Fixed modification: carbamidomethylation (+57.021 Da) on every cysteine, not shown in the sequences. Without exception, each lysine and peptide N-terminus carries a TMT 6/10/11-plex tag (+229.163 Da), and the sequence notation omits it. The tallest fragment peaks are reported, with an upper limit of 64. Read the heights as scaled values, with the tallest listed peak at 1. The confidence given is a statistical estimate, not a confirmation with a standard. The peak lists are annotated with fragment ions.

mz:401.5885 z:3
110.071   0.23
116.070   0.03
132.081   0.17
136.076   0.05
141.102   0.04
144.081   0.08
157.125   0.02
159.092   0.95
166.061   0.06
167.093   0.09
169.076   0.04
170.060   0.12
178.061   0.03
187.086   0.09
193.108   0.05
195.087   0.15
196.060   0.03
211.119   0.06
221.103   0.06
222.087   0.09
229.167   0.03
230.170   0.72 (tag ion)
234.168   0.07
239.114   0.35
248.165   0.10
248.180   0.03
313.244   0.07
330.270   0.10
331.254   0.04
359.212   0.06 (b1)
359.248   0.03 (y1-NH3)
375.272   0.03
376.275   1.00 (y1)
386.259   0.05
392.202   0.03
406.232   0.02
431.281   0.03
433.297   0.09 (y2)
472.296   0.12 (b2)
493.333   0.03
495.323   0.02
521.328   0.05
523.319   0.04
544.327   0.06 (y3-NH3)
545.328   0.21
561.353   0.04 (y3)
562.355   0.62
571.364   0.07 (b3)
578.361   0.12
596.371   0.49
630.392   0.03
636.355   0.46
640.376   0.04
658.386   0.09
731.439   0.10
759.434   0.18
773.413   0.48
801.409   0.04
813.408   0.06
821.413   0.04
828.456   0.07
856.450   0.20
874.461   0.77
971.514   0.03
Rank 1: ELVAQGK (prob. 0.80); EIVAQGK (prob. 0.15)
Neutral mass: 1201.744 Da

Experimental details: Species sampled: Homo sapiens. Proteolytic enzyme: trypsin. The experiment used Q Exactive HF-X as its mass spectrometer. Processing: isotope clusters collapsed and converted to charge 1; other peaks left as measured.